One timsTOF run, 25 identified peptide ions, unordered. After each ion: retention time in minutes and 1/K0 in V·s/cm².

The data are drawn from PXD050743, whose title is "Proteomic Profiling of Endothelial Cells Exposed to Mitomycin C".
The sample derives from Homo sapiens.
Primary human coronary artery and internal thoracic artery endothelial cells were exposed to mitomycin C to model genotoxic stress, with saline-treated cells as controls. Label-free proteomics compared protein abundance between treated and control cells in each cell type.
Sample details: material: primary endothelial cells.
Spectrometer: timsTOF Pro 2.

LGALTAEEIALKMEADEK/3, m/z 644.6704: 45.3 min, 1/K0 0.931
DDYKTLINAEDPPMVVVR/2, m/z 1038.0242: 44.6 min, 1/K0 1.170
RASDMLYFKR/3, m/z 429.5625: 17.4 min, 1/K0 0.743
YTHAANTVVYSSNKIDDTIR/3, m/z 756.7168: 20.2 min, 1/K0 0.949
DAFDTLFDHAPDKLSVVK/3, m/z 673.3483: 49.7 min, 1/K0 0.876
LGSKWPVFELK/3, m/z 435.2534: 42.3 min, 1/K0 0.781
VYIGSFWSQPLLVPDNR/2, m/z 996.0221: 59.1 min, 1/K0 1.157
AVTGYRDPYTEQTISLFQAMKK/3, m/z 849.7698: 44.2 min, 1/K0 1.088
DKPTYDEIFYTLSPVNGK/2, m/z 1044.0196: 50.1 min, 1/K0 1.169
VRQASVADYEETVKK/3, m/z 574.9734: 12.5 min, 1/K0 0.823
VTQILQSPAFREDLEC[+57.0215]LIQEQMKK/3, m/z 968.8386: 55.5 min, 1/K0 1.125
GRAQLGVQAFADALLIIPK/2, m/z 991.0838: 61.0 min, 1/K0 1.210
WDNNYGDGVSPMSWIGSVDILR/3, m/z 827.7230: 62.0 min, 1/K0 0.987
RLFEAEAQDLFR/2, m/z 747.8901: 38.8 min, 1/K0 1.022
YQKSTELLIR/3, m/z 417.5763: 18.2 min, 1/K0 0.778
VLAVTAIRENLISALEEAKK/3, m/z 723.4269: 55.1 min, 1/K0 0.981
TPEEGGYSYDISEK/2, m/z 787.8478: 17.5 min, 1/K0 1.006
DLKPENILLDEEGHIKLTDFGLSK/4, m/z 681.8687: 54.1 min, 1/K0 0.908
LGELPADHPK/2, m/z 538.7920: 11.7 min, 1/K0 0.890
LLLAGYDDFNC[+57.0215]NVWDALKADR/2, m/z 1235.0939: 57.2 min, 1/K0 1.321
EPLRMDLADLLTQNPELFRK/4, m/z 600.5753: 57.2 min, 1/K0 0.836
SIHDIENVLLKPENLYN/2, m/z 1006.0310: 51.0 min, 1/K0 1.173
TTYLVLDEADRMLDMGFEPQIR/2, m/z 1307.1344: 60.6 min, 1/K0 1.407
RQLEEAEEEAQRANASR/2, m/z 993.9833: 11.0 min, 1/K0 1.120
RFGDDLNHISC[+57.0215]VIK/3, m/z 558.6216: 30.8 min, 1/K0 0.868